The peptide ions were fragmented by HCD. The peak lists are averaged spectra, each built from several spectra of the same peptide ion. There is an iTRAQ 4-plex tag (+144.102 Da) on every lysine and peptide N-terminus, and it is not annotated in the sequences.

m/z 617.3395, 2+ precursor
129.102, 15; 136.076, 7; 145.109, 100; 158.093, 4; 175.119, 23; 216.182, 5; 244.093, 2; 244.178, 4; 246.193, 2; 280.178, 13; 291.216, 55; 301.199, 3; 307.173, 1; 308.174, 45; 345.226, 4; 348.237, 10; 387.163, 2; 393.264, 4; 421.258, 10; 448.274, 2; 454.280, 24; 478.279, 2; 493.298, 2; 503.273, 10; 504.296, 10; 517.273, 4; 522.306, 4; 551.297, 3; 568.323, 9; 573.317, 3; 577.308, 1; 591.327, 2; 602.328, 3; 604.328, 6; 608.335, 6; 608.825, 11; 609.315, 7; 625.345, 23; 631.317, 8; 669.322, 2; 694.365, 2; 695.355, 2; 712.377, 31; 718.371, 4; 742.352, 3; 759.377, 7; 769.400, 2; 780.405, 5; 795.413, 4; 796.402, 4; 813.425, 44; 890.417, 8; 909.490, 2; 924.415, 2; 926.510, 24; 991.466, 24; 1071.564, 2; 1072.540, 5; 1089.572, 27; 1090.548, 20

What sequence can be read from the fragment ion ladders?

The precursor appears at m/z 617.3395 with charge 2+; its neutral mass is 1232.664 Da.

Reading from the C-terminal end, the y series starts at water plus a proton (19.018):
y1 291.216: +272.198 = K(+144.10)
y2 454.280: +163.064 = Y
y3 568.323: +114.043 = N
y4 625.345: +57.022 = G
y5 712.377: +87.032 = S
y6 813.425: +101.048 = T
y7 926.510: +113.085 = L/I
The last y ion falls 307.16 short of MH+, which corresponds to Y with the terminal +144.10

From the N-terminus, the b series, with one proton (1.007) as its origin:
b1 308.174: +307.167 = Y with the terminal +144.10
b2 421.258: +113.084 = L/I
b3 522.306: +101.048 = T
b ion 780.405: +258.099 = a gap consistent with E + E
(MH+ - H2O) less the final b ion: 435.26 = a gap that could be K(+144.10) + Y

The spectrum is assigned to YITSGNYK, calculated mass 1232.664 Da. Note that the steps do not separate L from I.

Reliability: 0.99
Ions assigned:
intact tag: 145.109
y1+: 291.216
b1+: 308.174
y6+: 813.425
y5+: 712.377
y2+: 454.280
y7+: 926.510
y4+: 625.345
a1+: 280.178
precursor-NH3++: 608.825
b3-H2O+: 504.296
b2+: 421.258
y3+: 568.323
imm. Y: 136.076
precursor-H2O++: 608.335
b6+: 780.405
b3+: 522.306
a2+: 393.264
y6-NH3+: 796.402
y6-H2O+: 795.413
y3-NH3+: 551.297
b4-H2O+: 591.327
y7-NH3+: 909.490
y5-NH3+: 695.355
y5-H2O+: 694.365